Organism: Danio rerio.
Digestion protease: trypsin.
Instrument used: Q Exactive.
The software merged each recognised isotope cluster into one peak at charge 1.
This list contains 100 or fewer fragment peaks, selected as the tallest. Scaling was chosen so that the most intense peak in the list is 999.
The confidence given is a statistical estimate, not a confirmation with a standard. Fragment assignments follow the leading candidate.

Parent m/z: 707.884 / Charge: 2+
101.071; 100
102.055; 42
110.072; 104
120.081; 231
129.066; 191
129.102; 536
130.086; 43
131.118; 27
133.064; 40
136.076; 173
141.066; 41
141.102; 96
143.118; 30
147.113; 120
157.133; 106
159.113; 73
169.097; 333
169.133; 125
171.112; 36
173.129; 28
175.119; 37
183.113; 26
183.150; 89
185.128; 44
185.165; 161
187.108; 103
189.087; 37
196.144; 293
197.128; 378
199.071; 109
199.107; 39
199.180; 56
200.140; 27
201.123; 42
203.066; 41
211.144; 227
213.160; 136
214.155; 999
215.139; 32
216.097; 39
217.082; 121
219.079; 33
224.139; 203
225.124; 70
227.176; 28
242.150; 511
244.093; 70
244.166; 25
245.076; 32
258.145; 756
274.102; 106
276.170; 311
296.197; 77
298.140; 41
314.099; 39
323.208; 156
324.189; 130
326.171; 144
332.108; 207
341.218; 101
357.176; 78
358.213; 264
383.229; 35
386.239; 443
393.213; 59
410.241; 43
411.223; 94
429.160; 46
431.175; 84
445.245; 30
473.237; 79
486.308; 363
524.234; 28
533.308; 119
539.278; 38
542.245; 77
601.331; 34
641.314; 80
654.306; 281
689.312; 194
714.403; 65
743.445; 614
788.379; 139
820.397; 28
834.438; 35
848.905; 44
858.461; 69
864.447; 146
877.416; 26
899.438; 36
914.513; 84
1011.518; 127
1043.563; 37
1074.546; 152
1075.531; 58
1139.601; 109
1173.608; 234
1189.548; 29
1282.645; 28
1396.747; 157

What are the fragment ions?
- 258.145: y3
- 386.239: y4
- 533.308: y5
- 743.445: y7
- 1074.546: y10
- 1173.608: y11
- 242.150: b2
- 341.218: b3
- 224.139: b2-18
- 225.124: b2-17
- 323.208: b3-18
- 324.189: b3-17
- 410.241: b4-18
- 411.223: b4-17
- 539.278: b5-18
- 654.306: b6-18
- 864.447: b8-18
- 1011.518: b9-18
- 1139.601: b10-18
- 101.071: a1
- 214.155: a2
- 141.102: PA-28 internal
- 159.113: VS-28 internal
- 169.097: PA internal
- 183.150: PL-28 internal
- 185.165: IV-28 internal
- 187.108: VS internal
- 189.087: SE-28 internal
- 199.071: SE-18 internal
- 211.144: PL internal
- 213.160: IV internal
- 217.082: SE internal
- 245.076: ED internal
- 276.170: FK internal
- 314.099: SED-18 internal
- 326.171: DPL internal
- 332.108: SED internal
- 358.213: PLF internal
- 429.160: SEDP internal
- 431.175: VSED internal
- 473.237: DPLF internal
- 486.308: PLFK internal
- 102.055: imm(E)
- 120.081: imm(F)

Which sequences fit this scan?
QIVSEDPLFKPAA, 99%

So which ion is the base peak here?
The signal at m/z 214.155 corresponds to a2, namely the first 2 residues (QI), charge 1+, minus CO.